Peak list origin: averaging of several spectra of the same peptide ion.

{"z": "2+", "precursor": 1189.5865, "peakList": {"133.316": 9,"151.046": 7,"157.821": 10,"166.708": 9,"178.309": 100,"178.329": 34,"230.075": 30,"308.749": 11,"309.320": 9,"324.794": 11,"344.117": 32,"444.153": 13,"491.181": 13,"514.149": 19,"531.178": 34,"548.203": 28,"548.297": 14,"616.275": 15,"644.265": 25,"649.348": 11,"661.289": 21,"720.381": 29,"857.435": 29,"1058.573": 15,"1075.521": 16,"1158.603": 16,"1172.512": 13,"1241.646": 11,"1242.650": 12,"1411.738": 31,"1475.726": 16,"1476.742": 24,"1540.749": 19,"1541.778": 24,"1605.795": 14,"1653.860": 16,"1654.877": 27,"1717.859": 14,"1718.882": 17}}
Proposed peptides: {"NDNFGIIEGLM(+15.99)TTVHATTATQK": 0.99}
Mods: oxidation on M11; Explained intensity: 57%; Cleavages seen: 11 of 21; Source protein: Glyceraldehyde-3-phosphate dehydrogenase A (gapA, P0A9B2); Protein positions: 163-184; Organism: Escherichia coli; Residues the ladder does not order: N1-D2, I7-E8, G9-M11, T12-V14, T18-K22
Peak assignments: y5 (548.297) | y6 (649.348) | y7 (720.381) | y8 (857.435) | y11 (1158.603) | y14 (1475.726) | y16 (1717.859) | b2 (230.075) | b3 (344.117) | b4 (491.181) | b5 (548.203) | b6 (661.289) | y12-CH4SO (1241.646) | y14-CH4SO (1411.738) | y16-CH4SO (1653.860) | b5-NH3 (531.178) | b6-NH3 (644.265) | y12-CH4SO isotope (1242.650) | y14 isotope (1476.742) | y16-CH4SO isotope (1654.877) | y16 isotope (1718.882)

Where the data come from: Taxon: Escherichia coli. Spectra were acquired by HCD fragmentation.